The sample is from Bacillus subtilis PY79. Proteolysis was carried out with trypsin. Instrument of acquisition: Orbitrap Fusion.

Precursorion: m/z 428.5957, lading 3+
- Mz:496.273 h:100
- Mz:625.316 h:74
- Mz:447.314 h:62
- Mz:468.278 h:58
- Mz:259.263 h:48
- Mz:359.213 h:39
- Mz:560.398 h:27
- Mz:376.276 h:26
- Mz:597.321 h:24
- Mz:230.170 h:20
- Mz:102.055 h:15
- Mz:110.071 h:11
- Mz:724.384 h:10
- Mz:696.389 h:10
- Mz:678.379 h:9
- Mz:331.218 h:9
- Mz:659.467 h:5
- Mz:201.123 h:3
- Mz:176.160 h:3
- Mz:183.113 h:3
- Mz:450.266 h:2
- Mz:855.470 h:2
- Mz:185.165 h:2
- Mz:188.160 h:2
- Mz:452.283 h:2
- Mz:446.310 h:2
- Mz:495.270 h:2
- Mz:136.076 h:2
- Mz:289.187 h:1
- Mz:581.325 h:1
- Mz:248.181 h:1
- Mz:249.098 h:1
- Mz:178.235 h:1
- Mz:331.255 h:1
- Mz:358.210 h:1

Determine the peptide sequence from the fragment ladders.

The precursor, m/z 428.5957 with charge state 3+, has neutral mass 1282.765 Da.

Take water plus a proton (19.018) as the start and read the y series from the C-terminus:
y1 376.276: +357.258 = K(+229.16)
y2 447.314: +71.038 = A
y3 560.398: +113.084 = L/I
y4 659.467: +99.069 = V
Whole peptide (MH+) minus the last y ion: 624.31 = a stretch of undetermined residues

b fragments, read from the N-terminus, starting with one proton (1.007):
b1 359.213: +358.206 = E with the terminal +229.16
b2 496.273: +137.060 = H
b3 625.316: +129.043 = E
b4 724.384: +99.068 = V
MH+ less water exceeds the last b ion by 541.38, corresponding to a stretch of undetermined residues

matched_peptide = [+229.1629]-EHEVIAK[+229.1629]; calculated_mass = 1282.765 Da. Caveat: nothing in these steps tells L from I.

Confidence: 99%
Explained peaks: y(1) = 376.276; y(2) = 447.314; y(3) = 560.398; y(4) = 659.467; b(1) = 359.213; b(2) = 496.273; b(3) = 625.316; b(4) = 724.384; a(1) = 331.218; a(2) = 468.278; a(3) = 597.321; a(4) = 696.389; imm(E) = 102.055; imm(H) = 110.071; intact tag = 230.170